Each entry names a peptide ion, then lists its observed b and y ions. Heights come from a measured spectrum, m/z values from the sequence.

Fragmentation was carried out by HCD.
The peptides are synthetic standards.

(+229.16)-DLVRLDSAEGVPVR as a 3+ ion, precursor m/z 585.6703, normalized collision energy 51
ion 814.442: 7 y8
ion 727.410: 3 y7
ion 656.373: 3 y6
ion 643.351: 5 b10^2+
ion 614.840: 6 b9^2+
ion 557.350: 18 b3
ion 550.319: 5 b8^2+
ion 527.330: 14 y5
ion 471.285: 12 b6^2+
ion 458.281: 46 b2
ion 371.240: 19 y3
ion 357.229: 8 b4^2+
ion 345.197: 56 b1
ion 274.187: 6 y2
ion 175.119: 100 y1

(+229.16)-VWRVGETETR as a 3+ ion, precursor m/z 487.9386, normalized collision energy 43
ion 791.389: 23 y7
ion 692.321: 41 y6
ion 644.348: 6 b9^2+
ion 635.299: 8 y5
ion 593.825: 15 b8^2+
ion 567.289: 11 y9^2+
ion 529.303: 8 b7^2+
ion 515.318: 41 b2
ion 506.257: 24 y4
ion 478.779: 23 b6^2+
ion 474.249: 2 y8^2+
ion 414.258: 4 b5^2+
ion 405.209: 8 y3
ion 336.213: 16 b3^2+
ion 329.239: 49 b1
ion 276.167: 100 y2
ion 175.119: 54 y1

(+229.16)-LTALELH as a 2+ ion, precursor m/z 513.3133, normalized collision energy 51
ion 757.466: 4 b5
ion 628.423: 14 b4
ion 515.339: 64 b3
ion 444.302: 57 b2
ion 343.254: 33 b1
ion 269.161: 4 y2
ion 156.077: 100 y1

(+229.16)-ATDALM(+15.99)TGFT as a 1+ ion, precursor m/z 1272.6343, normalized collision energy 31
ion 1153.576: 9 b9
ion 1006.508: 9 b8
ion 949.486: 8 b7
ion 848.439: 21 b6
ion 701.403: 89 b5
ion 588.319: 76 b4
ion 517.282: 100 b3
ion 402.255: 10 b2
ion 301.207: 14 b1

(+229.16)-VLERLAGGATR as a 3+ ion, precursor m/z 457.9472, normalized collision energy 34
ion 645.368: 43 y7
ion 599.361: 57 b10^2+
ion 571.365: 38 b3
ion 548.837: 68 b9^2+
ion 532.284: 78 y6
ion 522.301: 35 y10^2+
ion 513.319: 33 b8^2+
ion 484.808: 5 b7^2+
ion 465.759: 6 y9^2+
ion 461.247: 100 y5
ion 456.297: 5 b6^2+
ion 442.323: 46 b2
ion 420.779: 5 b5^2+
ion 404.225: 16 y4
ion 401.238: 63 y8^2+
ion 364.237: 71 b4^2+
ion 347.204: 5 y3
ion 329.239: 26 b1
ion 323.188: 3 y7^2+
ion 276.167: 5 y2
ion 266.646: 3 y6^2+
ion 231.127: 2 y5^2+
ion 175.119: 73 y1

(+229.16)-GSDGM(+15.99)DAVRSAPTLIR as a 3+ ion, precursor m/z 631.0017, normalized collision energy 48
ion 808.334: 4 b6
ion 757.457: 31 y7
ion 670.425: 19 y6
ion 646.809: 1 b11^2+
ion 611.290: 2 b10^2+
ion 599.849: 5 y11^2+
ion 599.388: 30 y5
ion 546.272: 34 b4
ion 542.335: 32 y10^2+
ion 506.817: 4 y9^2+
ion 502.335: 5 y4
ion 489.251: 50 b3
ion 457.283: 6 y8^2+
ion 401.287: 7 y3
ion 374.224: 9 b2
ion 300.197: 5 y5^2+
ion 288.203: 9 y2
ion 287.192: 11 b1
ion 175.119: 100 y1

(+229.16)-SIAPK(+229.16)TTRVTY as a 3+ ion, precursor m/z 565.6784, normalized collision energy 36
ion 1265.741: 12 y9
ion 1194.704: 22 y8
ion 689.916: 59 y10^2+
ion 657.419: 17 b8^2+
ion 639.346: 11 y5
ion 633.374: 34 y9^2+
ion 597.856: 48 y8^2+
ion 579.368: 44 b7^2+
ion 538.298: 6 y4
ion 528.845: 31 b6^2+
ion 501.323: 98 b3
ion 478.321: 100 b5^2+
ion 430.286: 75 b2
ion 317.202: 56 b1
ion 283.129: 31 y2
ion 182.081: 34 y1

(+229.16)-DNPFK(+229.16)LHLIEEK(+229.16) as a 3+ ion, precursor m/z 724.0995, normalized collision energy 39
ion 1173.703: 7 b6
ion 1110.672: 13 y7
ion 1060.619: 15 b5
ion 997.588: 23 y6
ion 860.529: 39 y5
ion 856.529: 6 y10^2+
ion 833.490: 5 b10^2+
ion 747.445: 53 y4
ion 712.427: 12 b8^2+
ion 703.361: 38 b4
ion 655.885: 46 b7^2+
ion 634.361: 55 y3
ion 587.355: 43 b6^2+
ion 556.293: 31 b3
ion 530.813: 69 b5^2+
ion 505.318: 47 y2
ion 459.240: 82 b2
ion 376.276: 57 y1
ion 345.197: 100 b1

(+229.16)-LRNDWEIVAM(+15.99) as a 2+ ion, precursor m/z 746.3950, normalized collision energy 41
ion 728.425: 64 b4
ion 613.398: 12 b3
ion 522.277: 55 b6^2+
ion 499.355: 12 b2
ion 457.756: 24 b5^2+
ion 343.254: 27 b1
ion 237.090: 36 y2
ion 166.053: 100 y1

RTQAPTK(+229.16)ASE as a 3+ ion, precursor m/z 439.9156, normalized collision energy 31
ion 861.488: 6 y6
ion 764.435: 7 y5
ion 663.387: 9 y4
ion 655.352: 3 b6
ion 585.843: 37 b9^2+
ion 542.327: 72 b8^2+
ion 506.809: 100 b7^2+
ion 457.252: 45 b4
ion 431.248: 12 y6^2+
ion 386.215: 34 b3
ion 328.180: 3 b6^2+
ion 306.130: 4 y3
ion 258.156: 6 b2
ion 235.092: 35 y2
ion 229.130: 4 b4^2+
ion 193.611: 3 b3^2+
ion 148.060: 36 y1

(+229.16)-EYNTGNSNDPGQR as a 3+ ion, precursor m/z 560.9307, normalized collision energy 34
ion 1045.466: 1 y10
ion 944.418: 14 y9
ion 908.431: 1 b6
ion 887.397: 10 y8
ion 794.388: 4 b5
ion 773.354: 16 y7
ion 737.367: 3 b4
ion 686.322: 9 y6
ion 636.319: 13 b3
ion 572.279: 8 y5
ion 522.276: 25 b2
ion 457.252: 100 y4
ion 359.213: 4 b1
ion 303.178: 2 y2
ion 286.643: 1 y5^2+
ion 229.130: 6 y4^2+
ion 175.119: 7 y1

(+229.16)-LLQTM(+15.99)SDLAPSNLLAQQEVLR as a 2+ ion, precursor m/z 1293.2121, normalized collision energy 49
ion 1666.912: 2 y15
ion 1551.885: 5 y14
ion 1438.801: 2 y13
ion 1367.764: 4 y12
ion 1183.679: 2 y10
ion 1069.636: 2 y9
ion 1034.539: 5 b7
ion 956.552: 3 y8
ion 843.468: 4 y7
ion 772.431: 3 y6
ion 685.445: 10 b4
ion 644.373: 3 y5
ion 584.397: 28 b3
ion 516.314: 4 y4
ion 456.338: 54 b2
ion 387.271: 9 y3
ion 343.254: 100 b1
ion 288.203: 6 y2
ion 175.119: 26 y1

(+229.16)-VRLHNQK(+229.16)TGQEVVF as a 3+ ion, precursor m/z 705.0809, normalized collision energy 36
ion 977.584: 19 b6
ion 925.044: 29 b12^2+
ion 875.510: 100 b11^2+
ion 810.989: 24 b10^2+
ion 746.959: 5 b9^2+
ion 735.483: 5 b4
ion 718.449: 10 b8^2+
ion 667.925: 10 b7^2+
ion 489.296: 10 b6^2+
ion 425.266: 10 b5^2+
ion 368.245: 10 b4^2+
ion 265.155: 29 y2
ion 243.174: 5 b2^2+
ion 166.086: 29 y1

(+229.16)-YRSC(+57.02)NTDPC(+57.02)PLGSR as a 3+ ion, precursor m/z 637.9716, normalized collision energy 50
ion 1126.515: 13 b7
ion 1011.488: 4 b6
ion 910.440: 6 b5
ion 901.420: 4 y8
ion 796.397: 5 b4
ion 786.393: 79 y7
ion 689.340: 23 y6
ion 636.367: 17 b3
ion 612.287: 9 b8^2+
ion 563.761: 100 b7^2+
ion 549.335: 6 b2
ion 529.309: 72 y5
ion 506.248: 12 b6^2+
ion 455.724: 16 b5^2+
ion 432.257: 21 y4
ion 398.702: 6 b4^2+
ion 393.234: 38 b1
ion 319.172: 28 y3
ion 318.687: 4 b3^2+
ion 275.171: 21 b2^2+
ion 265.158: 2 y5^2+
ion 262.151: 12 y2
ion 175.119: 89 y1